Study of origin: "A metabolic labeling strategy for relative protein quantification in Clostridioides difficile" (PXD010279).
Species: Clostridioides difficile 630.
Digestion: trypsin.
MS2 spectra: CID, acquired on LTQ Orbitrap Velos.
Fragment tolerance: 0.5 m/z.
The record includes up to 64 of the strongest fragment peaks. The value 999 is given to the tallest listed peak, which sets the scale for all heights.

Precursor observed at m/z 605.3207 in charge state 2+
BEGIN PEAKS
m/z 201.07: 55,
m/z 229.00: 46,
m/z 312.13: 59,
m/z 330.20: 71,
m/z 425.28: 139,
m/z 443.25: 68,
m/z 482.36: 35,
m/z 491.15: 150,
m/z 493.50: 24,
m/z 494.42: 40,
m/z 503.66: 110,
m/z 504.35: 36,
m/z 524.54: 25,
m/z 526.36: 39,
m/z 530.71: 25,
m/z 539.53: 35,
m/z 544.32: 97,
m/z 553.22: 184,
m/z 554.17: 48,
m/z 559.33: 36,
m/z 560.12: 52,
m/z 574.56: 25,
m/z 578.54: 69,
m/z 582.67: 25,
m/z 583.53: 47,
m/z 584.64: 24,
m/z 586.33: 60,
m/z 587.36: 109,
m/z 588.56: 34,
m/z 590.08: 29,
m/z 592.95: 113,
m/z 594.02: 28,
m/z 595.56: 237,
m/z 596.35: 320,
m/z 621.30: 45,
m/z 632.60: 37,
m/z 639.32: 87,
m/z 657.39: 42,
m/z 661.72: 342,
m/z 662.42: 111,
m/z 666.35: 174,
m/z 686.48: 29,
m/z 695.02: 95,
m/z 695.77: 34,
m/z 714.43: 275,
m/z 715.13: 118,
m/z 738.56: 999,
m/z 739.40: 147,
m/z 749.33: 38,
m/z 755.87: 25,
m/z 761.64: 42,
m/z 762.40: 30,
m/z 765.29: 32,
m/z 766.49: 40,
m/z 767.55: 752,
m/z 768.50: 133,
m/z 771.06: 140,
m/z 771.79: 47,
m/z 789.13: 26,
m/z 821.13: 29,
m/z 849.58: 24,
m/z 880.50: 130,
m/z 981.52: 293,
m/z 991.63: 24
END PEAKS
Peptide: DITITIN[Deamidated]GFSK [strong, 90%]
PTMs: deamidation on N7
Precursor mass error: -1.7 ppm
Explained intensity: 42%
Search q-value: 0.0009
Organism: Clostridioides difficile
Observed mass: 1208.627 Da
Fragment matches: a2 at 201.07, b3-H2O at 312.13, b3 at 330.20, b4-H2O at 425.28, b4 at 443.25, y9++ at 491.15, b5-H2O at 526.36, b5 at 544.32, y5 at 553.22, y5 isotope at 554.17, p-H2O++ at 596.35, b6-H2O at 639.32, b6 at 657.39, y6 at 666.35, y7-H2O at 749.33, y7 at 767.55, y7 isotope at 768.50, y8 at 880.50, y9 at 981.52